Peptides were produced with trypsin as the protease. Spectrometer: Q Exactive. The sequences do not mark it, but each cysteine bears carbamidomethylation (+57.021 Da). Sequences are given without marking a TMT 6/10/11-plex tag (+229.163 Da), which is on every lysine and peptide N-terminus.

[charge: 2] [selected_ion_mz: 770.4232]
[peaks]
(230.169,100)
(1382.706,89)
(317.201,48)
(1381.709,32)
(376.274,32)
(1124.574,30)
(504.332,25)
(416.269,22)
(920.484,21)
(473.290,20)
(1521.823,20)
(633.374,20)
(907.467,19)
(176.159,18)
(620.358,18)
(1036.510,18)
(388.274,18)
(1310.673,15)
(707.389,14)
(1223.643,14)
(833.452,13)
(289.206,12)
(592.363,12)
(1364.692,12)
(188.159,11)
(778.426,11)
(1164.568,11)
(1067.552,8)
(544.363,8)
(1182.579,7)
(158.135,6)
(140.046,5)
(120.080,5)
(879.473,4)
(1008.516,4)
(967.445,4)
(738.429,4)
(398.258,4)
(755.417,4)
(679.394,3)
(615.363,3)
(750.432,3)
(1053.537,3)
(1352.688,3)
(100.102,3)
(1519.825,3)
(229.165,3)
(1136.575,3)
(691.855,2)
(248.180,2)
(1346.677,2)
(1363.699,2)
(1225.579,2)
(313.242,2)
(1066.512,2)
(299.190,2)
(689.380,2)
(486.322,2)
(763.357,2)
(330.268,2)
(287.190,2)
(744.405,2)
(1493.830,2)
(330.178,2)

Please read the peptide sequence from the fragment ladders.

Given a precursor m/z of 770.4232 and a charge of 2+, the neutral mass equals 1538.832 Da.

y ladder, starting at 19.018 for water plus a proton, read from the C-terminus:
y1 376.274: +357.256 = K(+229.16)
y2 504.332: +128.058 = Q
y3 633.374: +129.042 = E
y5 833.452: +200.078 = a gap, perhaps A + E
y6 920.484: +87.032 = S
y7 1067.552: +147.068 = F
y8 1124.574: +57.022 = G
y9 1223.643: +99.069 = V
Gap from the last y ion to MH+: 316.20 = S with the terminal +229.16

b ladder (N-terminus first), start = proton (1.007):
b1 317.201: +316.194 = S with the terminal +229.16
b2 416.269: +99.068 = V
b3 473.290: +57.021 = G
b4 620.358: +147.068 = F
b5 707.389: +87.031 = S
b6 778.426: +71.037 = A
b7 907.467: +129.041 = E
b8 1036.510: +129.043 = E
b9 1164.568: +128.058 = Q
Delta mass, final b ion to full peptide (MH+ minus water): 357.26 = K(+229.16)

SVGFSAEEQK is the matched peptide, and its calculated mass is 1538.835 Da.

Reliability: 99%
Interpreted peaks: Imm-F at 120.080; intact tag at 230.169; a1 at 289.206; b1 at 317.201; y1 at 376.274; a2 at 388.274; b2-H2O at 398.258; b2 at 416.269; b3 at 473.290; y2-H2O at 486.322; y2 at 504.332; a4 at 592.363; y3-H2O at 615.363; b4 at 620.358; y3 at 633.374; a5 at 679.394; b5-H2O at 689.380; b5 at 707.389; y4-H2O at 744.405; a6 at 750.432; b6 at 778.426; y5 at 833.452; a7 at 879.473; b7 at 907.467; y6 at 920.484; a8 at 1008.516; b8 at 1036.510; y7 at 1067.552; y8 at 1124.574; a9 at 1136.575; b9 at 1164.568; y9 at 1223.643